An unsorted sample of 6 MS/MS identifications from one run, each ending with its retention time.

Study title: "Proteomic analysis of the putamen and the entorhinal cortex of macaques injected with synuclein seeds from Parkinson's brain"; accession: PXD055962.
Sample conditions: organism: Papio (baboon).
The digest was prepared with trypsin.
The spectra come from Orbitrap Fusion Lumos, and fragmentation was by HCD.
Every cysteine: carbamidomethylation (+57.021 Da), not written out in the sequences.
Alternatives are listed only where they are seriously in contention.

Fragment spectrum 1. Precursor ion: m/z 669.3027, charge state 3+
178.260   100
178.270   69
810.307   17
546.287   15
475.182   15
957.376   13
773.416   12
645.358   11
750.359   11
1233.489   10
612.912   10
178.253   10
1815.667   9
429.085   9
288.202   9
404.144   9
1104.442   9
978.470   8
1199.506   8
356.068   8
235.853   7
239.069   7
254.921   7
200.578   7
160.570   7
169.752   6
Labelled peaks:
- 288.20: y2
- 546.29: y4
- 645.36: y5
- 773.42: y6
- 810.31: b6
- 957.38: b7
- 1104.44: b8
- 1233.49: b9
First choice: DRFM[+15.9949]DEFFEQVEEIR
Assignment confidence: secure, 99%
Close rivals: nothing close
Retention time: 71.4 min

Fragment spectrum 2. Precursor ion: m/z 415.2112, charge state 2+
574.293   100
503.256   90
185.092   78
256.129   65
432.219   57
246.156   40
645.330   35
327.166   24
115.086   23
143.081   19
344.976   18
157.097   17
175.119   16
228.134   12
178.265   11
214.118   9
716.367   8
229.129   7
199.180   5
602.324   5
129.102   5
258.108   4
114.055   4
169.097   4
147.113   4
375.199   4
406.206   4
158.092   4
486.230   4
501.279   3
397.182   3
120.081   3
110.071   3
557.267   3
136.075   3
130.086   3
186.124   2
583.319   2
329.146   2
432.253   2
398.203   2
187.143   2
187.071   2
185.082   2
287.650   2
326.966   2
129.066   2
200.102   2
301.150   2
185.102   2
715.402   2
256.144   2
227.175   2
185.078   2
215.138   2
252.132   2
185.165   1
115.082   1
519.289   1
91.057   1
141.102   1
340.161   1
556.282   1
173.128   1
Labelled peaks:
- 114.06: b1
- 115.09: AA-CO internal
- 129.07: AG internal
- 143.08: AA internal
- 157.10: a2
- 158.09: y1-NH3
- 175.12: y1
- 185.09: b2
- 187.07: GE internal
- 200.10: AAG internal
- 214.12: AAA internal
- 228.13: a3
- 229.13: y2-NH3
- 246.16: y2
- 252.13: y5++
- 256.13: b3
- 258.11: AGE internal
- 287.65: y6++
- 327.17: b4
- 329.15: AAGE internal
- 375.20: y3
- 398.20: b5
- 406.21: p-H2O++
- 432.22: y4
- 486.23: y5-NH3
- 503.26: y5
- 556.28: y6-H2O
- 557.27: y6-NH3
- 574.29: y6
- 645.33: y7
- 716.37: y8
First choice: [+42.0106]-AAAAAGEAR
Assignment confidence: secure, 99%
Close rivals: nothing close
Retention time: 26.2 min

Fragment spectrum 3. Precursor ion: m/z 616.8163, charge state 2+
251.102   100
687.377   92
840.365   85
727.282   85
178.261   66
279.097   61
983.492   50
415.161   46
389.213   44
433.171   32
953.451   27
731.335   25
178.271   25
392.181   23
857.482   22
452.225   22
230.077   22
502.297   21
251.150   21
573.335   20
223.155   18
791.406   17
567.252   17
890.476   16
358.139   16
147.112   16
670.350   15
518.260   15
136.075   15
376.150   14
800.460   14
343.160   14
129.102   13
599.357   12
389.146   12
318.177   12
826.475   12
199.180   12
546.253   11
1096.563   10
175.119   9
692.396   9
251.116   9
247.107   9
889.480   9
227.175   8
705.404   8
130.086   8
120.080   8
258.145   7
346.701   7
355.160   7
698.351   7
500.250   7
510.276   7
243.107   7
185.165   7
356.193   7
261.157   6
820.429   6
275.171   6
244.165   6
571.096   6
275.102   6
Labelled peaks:
- 129.10: y1-H2O
- 130.09: y1-NH3
- 136.08: imm Y
- 147.11: y1
- 247.11: a2
- 258.15: y2-NH3
- 275.10: b2
- 275.17: y2
- 356.19: INQ internal
- 358.14: b3-H2O
- 376.15: b3
- 389.21: y3
- 415.16: b4-H2O
- 433.17: b4
- 502.30: y4
- 518.26: a5
- 546.25: b5
- 573.34: y5
- 670.35: y6-NH3
- 687.38: y6
- 731.34: b7
- 800.46: y7
- 857.48: y8
First choice: [-17.0265]-QYTGINAINQK
Assignment confidence: secure, 99%
Close rivals: nothing close
Retention time: 50.6 min

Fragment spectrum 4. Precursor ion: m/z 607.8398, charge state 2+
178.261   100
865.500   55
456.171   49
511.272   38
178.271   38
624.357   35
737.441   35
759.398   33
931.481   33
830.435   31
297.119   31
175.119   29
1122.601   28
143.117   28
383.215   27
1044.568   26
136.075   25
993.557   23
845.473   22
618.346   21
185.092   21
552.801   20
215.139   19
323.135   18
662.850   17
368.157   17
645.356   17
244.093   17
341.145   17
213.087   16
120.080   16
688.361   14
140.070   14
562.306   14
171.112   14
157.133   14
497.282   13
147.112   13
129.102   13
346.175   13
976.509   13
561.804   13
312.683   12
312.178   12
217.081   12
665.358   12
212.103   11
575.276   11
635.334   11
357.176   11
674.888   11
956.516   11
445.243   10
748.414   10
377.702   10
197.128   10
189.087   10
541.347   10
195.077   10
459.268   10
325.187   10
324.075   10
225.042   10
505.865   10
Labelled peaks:
- 143.12: a2
- 171.11: b2
- 175.12: y1
- 575.28: y5
- 688.36: y6
- 759.40: y7
- 830.44: y8
- 931.48: y9
- 1044.57: y10
First choice: AVLTAAIVDADR
Assignment confidence: secure, 99%
Close rivals: nothing close
Retention time: 50.3 min

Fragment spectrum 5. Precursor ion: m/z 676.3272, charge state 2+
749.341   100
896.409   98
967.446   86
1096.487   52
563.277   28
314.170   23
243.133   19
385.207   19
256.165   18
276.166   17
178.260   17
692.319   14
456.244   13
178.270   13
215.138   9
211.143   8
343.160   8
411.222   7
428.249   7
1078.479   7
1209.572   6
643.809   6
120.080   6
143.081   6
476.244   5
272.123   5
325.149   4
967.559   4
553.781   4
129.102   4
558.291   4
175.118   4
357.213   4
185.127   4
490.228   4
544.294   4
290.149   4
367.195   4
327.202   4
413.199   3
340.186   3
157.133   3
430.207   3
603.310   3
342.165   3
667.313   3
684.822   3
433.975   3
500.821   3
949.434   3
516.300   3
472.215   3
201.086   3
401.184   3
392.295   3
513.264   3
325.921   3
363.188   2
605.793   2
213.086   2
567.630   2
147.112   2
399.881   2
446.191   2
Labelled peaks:
- 120.08: imm F
- 143.08: b2
- 157.13: AL-CO internal
- 175.12: y1
- 185.13: AL internal
- 201.09: EA internal
- 215.14: LE-CO internal
- 243.13: LE internal
- 256.17: b3
- 276.17: y2
- 314.17: ALE internal
- 357.21: a4
- 367.20: b4-H2O
- 385.21: b4
- 428.25: a5
- 456.24: b5
- 476.24: y4
- 563.28: y5
- 603.31: b6
- 692.32: y6
- 749.34: y7
- 896.41: y8
- 949.43: y9-H2O
- 967.45: y9
- 1078.48: y10-H2O
- 1096.49: y10
- 1209.57: y11
First choice: AALEAFGESAETR
Assignment confidence: secure, 99%
Close rivals: nothing close
Retention time: 42.2 min

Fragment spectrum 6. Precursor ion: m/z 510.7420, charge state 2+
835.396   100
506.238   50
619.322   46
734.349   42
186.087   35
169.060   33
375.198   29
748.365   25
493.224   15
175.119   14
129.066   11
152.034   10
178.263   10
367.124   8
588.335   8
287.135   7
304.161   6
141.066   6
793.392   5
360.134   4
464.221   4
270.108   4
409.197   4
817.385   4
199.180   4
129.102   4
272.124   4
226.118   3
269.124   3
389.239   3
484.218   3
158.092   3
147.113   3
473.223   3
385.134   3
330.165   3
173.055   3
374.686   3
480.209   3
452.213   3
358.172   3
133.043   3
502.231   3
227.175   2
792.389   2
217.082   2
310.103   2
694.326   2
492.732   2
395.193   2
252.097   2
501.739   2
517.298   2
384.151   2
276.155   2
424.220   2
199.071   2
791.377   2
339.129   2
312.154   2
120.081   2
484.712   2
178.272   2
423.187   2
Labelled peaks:
- 158.09: a2
- 169.06: b2-NH3
- 175.12: y1
- 186.09: b2
- 199.07: TD-H2O internal
- 217.08: TD internal
- 269.12: b3-H2O
- 270.11: b3-NH3
- 287.14: b3
- 304.16: y2
- 312.15: TDL-H2O internal
- 330.17: TDL internal
- 358.17: y3-NH3
- 375.20: y3
- 384.15: b4-H2O
- 385.13: b4-NH3
- 409.20: y7-H2O++
- 473.22: y8-H2O++
- 501.74: p-H2O++
- 502.23: p-NH3++
- 506.24: y4
- 619.32: y5
- 734.35: y6
- 817.39: y7-H2O
- 835.40: y7
First choice: GQTDLMAER
Assignment confidence: secure, 99%
Close rivals: nothing close
Likely also present: DGVCAQIEK/2 at m/z 510.24, with y1 147.11, b2 173.06, b3 272.12, y2 276.16, y3 389.24, y4 517.30, y5 588.34, y6 748.37
Retention time: 28.4 min